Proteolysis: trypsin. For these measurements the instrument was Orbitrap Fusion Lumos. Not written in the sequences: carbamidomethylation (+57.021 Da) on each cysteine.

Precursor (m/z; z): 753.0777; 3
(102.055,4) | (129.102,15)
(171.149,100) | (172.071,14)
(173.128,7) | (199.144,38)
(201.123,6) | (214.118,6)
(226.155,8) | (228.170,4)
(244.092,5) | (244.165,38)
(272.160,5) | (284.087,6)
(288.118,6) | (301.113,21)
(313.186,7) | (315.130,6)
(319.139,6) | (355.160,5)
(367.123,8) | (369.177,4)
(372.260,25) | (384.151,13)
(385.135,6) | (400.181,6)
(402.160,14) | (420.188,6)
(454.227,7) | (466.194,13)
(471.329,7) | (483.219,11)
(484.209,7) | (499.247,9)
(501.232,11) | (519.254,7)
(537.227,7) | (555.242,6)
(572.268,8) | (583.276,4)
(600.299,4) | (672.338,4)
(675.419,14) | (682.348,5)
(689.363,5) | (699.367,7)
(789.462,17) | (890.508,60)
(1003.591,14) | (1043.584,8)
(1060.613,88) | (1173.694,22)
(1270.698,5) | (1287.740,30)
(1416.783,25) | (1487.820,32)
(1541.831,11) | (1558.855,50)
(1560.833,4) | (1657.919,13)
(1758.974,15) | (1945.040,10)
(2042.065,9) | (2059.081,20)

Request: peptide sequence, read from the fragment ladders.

The 3+ precursor ion, m/z 753.0777, has neutral mass 2256.211 Da.

We read the y series from the C-terminus, starting from water plus a proton (19.018):
y2 244.165: +225.147 = a gap consistent with K + P
y3 372.260: +128.095 = K
y4 471.329: +99.069 = V
y6 675.419: +204.090 = a gap consistent with F + G
y7 789.462: +114.043 = N
y8 890.508: +101.046 = T
y9 1003.591: +113.083 = L/I
y10 1060.613: +57.022 = G
y11 1173.694: +113.081 = L/I
y12 1287.740: +114.046 = N
y13 1416.783: +129.043 = E
y14 1487.820: +71.037 = A
y15 1558.855: +71.035 = A
y16 1657.919: +99.064 = V
y17 1758.974: +101.055 = T
y? 1945.040: +186.066 = a gap consistent with W, or A + D, or E + G
y? 2059.081: +114.041 = N
From: last y ion; to: whole peptide (MH+); difference: 198.14 = perhaps V + V

b series, reading in from the N-terminus, initial value a proton (1.007):
b2 199.144: +198.137 = perhaps V + V
b3 313.186: +114.042 = N
b? 499.247: +186.061 = a gap consistent with W, or A + D, or E + G
b? 600.299: +101.052 = T
b? 699.367: +99.068 = V

Combined: (198.137 Da)N(186.061 Da)TVAAENLGLTN(204.090 Da)VK(225.147 Da). These steps give only the mass of each gap. Read L as L or I.

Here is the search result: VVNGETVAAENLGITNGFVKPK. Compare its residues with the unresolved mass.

The gap of 198.137 is VV, calculated 198.137.
The gap of 186.061 is GE, calculated 186.064.
The gap of 204.090 is GF, calculated 204.090.
The gap of 225.147 is PK, calculated 225.148.
Calculated mass 2256.211 Da; observed 2256.211 Da.

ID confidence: 99%
Marked peaks:
171.149	a(2)
1060.613	y(10)
890.508	y(8)
1558.855	y(15)
199.144	b(2)
244.165	y(2)
1487.820	y(14)
1287.740	y(12)
372.260	y(3)
1416.783	y(13)
1173.694	y(11)
301.113	int(NGE)
2059.081	y(20)
789.462	y(7)
129.102	y(1)-H2O
1758.974	y(17)
172.071	int(NG)
402.160	int(NGET)
675.419	y(6)
1003.591	y(9)
1657.919	y(16)
1541.831	y(15)-NH3
1945.040	y(19)
499.247	b(5)
2042.065	y(20)-NH3
226.155	y(2)-H2O
1043.584	y(10)-NH3
471.329	y(4)
699.367	b(7)
313.186	b(3)
173.128	int(TV-CO)
201.123	int(TV)
400.181	int(VNGE)
214.118	int(VN)
288.118	int(GET)
315.130	int(AEN)
420.188	int(TNGF)
319.139	int(NGF)
272.160	int(TVA)
244.092	int(EN)
228.170	int(VK)
600.299	b(6)
102.055	immonium E
583.276	b(6)-NH3